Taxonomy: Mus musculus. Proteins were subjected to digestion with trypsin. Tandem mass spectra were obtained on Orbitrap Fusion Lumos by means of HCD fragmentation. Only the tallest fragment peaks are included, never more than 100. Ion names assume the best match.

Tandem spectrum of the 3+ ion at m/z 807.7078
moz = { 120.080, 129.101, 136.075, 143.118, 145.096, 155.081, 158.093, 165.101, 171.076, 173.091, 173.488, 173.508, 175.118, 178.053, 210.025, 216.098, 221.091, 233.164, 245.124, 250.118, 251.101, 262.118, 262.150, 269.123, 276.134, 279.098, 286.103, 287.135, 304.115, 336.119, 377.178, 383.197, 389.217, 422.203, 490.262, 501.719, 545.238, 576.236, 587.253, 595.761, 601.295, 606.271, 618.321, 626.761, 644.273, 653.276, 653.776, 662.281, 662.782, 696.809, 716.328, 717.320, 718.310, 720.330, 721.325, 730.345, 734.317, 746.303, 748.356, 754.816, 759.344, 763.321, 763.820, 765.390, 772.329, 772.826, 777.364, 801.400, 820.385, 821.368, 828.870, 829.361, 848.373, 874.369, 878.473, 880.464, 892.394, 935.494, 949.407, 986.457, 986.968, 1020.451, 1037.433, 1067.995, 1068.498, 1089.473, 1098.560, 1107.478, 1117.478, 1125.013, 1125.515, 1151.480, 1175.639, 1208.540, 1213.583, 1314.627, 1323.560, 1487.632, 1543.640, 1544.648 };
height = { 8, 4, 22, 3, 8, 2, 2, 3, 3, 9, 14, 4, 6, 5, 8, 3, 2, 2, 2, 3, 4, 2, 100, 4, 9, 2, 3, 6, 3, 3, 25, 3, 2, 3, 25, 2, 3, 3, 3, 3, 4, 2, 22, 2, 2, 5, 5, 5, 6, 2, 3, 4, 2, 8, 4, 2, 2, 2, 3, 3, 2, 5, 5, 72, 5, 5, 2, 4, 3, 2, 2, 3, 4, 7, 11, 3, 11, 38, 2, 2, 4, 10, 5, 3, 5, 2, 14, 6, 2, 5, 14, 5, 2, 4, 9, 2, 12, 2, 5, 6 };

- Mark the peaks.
  175.118 is y1 +R, 262.150 is y2 +S, 377.178 is y3 +N(+0.98), 490.262 is y4 +I, 618.321 is y5 +Q, 765.390 is y6 +F, 383.197 is y6++, 878.473 is y7 +I, 935.494 is y8 +G, 1098.560 is y9 +Y, 1213.583 is y10 +D, 1314.627 is y11 +T, 986.457 is y17++, 1067.995 is y18++ +Y, 1125.013 is y19++ +N, 173.091 is b2 +AT, 287.135 is b3 +N, 777.364 is b7, 892.394 is b8 +D, 1020.451 is b9 +Q, 1107.478 is b10 +S, 1208.540 is b11 +T, 1323.560 is b12 +D, 662.281 is b12++, 1543.640 is b14 +YG, 772.329 is b14++, 828.870 is b15++ +I, 158.093 is y1-NH3, 245.124 is y2-NH3, 601.295 is y5-NH3, 748.356 is y6-NH3, 155.081 is b2-H2O, 269.123 is b3-H2O, 759.344 is b7-H2O, 874.369 is b8-H2O, 501.719 is b9-H2O++, 1089.473 is b10-H2O, 545.238 is b10-H2O++, 595.761 is b11-H2O++, 653.276 is b12-H2O++, 653.776 is b12-NH3++, 763.321 is b14-H2O++, 763.820 is b14-NH3++, 145.096 is a2, 216.098 is int TN, 221.091 is int YG, 251.101 is int DY-CO, 276.134 is int FQ, 279.098 is int DY, 286.103 is int STD-H2O, 304.115 is int STD, 336.119 is int DYG, 389.217 is int IFQ, 120.080 is F immonium, 136.075 is Y immonium, 662.782 is b12++ 13C, 772.826 is b14++ 13C, 1068.498 is y18++ 13C, 1125.515 is y19++ 13C, 1544.648 is b14 13C

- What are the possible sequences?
  ATNYNRGDQSTDYGIFQIN(+0.98)SR (confident, 99%)